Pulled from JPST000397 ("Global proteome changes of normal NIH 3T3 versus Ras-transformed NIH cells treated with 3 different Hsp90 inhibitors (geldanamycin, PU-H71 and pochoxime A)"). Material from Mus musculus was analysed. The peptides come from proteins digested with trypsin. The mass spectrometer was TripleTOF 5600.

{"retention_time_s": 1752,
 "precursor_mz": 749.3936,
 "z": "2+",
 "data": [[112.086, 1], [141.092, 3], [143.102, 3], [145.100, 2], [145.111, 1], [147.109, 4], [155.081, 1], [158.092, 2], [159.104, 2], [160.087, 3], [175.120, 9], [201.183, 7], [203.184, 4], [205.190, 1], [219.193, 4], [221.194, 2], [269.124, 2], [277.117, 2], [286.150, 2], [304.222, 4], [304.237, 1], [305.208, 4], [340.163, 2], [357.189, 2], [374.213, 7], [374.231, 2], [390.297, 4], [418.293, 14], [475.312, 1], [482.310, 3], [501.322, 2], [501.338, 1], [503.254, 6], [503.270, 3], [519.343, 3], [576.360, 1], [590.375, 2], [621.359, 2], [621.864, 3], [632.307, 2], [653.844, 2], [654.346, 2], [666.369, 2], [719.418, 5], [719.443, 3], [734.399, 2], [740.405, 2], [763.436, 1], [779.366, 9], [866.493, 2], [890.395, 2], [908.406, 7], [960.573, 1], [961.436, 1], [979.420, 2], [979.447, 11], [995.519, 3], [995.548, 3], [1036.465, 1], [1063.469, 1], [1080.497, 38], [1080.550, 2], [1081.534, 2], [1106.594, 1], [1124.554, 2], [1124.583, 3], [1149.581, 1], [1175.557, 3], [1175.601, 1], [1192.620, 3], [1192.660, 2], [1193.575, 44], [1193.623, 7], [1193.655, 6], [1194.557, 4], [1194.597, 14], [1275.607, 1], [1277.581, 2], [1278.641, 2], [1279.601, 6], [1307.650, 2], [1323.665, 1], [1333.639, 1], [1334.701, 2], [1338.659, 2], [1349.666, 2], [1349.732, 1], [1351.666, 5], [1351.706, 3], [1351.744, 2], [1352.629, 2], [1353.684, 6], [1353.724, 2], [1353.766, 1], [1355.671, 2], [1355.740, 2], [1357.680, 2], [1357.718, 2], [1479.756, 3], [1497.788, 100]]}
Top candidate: [iTRAQ8plex]-LTAEFEEAQR - 99%
Molecular formula: C58[13C]7H104N17[15N]O22
Cleavages seen: 8 of 9
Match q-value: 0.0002
Source protein: Ribosome-binding protein 1 (Rrbp1, Q99PL5)
Residues: 1506-1515
Matched peaks: R-NH3 immonium at 112.086, y1-NH3+ at 158.092, y1+ at 175.120, y2-NH3+ at 286.150, y3-NH3+ at 357.189, y3+ at 374.213, a1+ at 390.297, b1+ at 418.293, b2-H2O+ at 501.338, y4+ at 503.254, b2+ at 519.343, b3+ at 590.375, y5+ at 632.307, b4+ at 719.418, prec-H2O++ at 740.405, y6+ at 779.366, b5+ at 866.493, y7-H2O+ at 890.395, y7+ at 908.406, y8-H2O+ at 961.436, y8+ at 979.447, b6+ at 995.548, y9-NH3+ at 1063.469, y9+ at 1080.497, b7+ at 1124.583, b9+ at 1323.665, prec+ at 1497.788